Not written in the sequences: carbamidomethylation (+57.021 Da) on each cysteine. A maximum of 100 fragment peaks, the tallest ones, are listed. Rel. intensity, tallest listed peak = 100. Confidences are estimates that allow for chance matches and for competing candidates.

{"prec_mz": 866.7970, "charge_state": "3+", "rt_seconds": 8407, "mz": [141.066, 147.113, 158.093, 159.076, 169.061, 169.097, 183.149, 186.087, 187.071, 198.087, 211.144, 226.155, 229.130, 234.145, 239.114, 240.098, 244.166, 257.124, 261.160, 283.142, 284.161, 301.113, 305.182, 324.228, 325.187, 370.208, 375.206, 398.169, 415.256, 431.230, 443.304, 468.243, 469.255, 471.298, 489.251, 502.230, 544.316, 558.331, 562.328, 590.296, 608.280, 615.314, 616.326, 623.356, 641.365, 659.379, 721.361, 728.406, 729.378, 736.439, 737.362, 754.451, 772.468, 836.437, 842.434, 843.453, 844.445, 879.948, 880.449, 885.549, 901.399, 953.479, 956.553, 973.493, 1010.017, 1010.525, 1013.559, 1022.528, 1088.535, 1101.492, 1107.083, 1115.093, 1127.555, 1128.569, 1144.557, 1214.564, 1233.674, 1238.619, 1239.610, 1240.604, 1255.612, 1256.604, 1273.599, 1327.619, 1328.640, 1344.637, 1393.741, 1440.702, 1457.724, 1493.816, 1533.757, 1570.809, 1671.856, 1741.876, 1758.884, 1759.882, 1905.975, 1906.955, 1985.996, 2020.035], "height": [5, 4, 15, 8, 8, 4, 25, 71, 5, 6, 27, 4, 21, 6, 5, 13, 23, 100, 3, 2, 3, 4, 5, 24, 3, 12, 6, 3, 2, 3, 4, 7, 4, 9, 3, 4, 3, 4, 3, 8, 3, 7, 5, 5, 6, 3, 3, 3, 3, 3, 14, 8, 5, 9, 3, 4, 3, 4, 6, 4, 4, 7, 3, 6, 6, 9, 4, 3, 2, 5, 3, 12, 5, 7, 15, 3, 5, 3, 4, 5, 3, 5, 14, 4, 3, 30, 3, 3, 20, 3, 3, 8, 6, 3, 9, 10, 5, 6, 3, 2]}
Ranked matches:
- NAALPILFSTLLAEGNHVFTNMPK, 0.99
Formula: C119H188N30O33S | Calculated mass: 2597.3676 Da | Intensity explained: 74% | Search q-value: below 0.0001 | Order not fixed by the main ion series: N1-A2, P5-I6, G15-N16
Explained peaks:
b(3) 257.124
b(2) 186.087
y(12) 1344.637
int(LP) 211.144
int(LP-CO) 183.149
int(LPI) 324.228
y(2) 244.166
a(3) 229.130
y(13) 1457.724
y(10) 1144.557
a(2) 158.093
y(6) 737.362
y(11) 1273.599
b(3)-NH3 240.098
y(20) 2+ 1115.093
b(4) 370.208
y(16) 13C 1759.882
y(7) 836.437
int(PILF) 471.298
y(18) 2+ 13C 1010.525
y(16) 1758.884
y(14) 1570.809
y(5) 590.296
b(2)-NH3 169.061
int(EG-CO) 159.076
y(17) 2+ 953.479
y(15) 1671.856
y(8) 973.493
y(18) 2+ 1010.017
y(3) 375.206
y(16) 2+ 13C 880.449
int(EG) 187.071
y(23)-H2O 2+ 1233.674
y(17) 1905.975
b(3)-H2O 239.114
int(EGN) 301.113
y(2)-H2O 226.155
y(16) 2+ 879.948
y(12)-NH3 1327.619
y(1) 147.113
int(PILFS) 558.331
y(4) 489.251
y(13)-NH3 1440.702
int(LF) 261.160
int(PILFST) 659.379
b(6)-H2O 562.328
y(16)-NH3 1741.876
int(STLL) 415.256

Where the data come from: Sample details: organism: Bdellovibrio bacteriovorus; material: cells; extract: whole cell extract; method: Q Exactive, HCD, 120 min gradient. Digestion protease: trypsin. Fragmentation | HCD.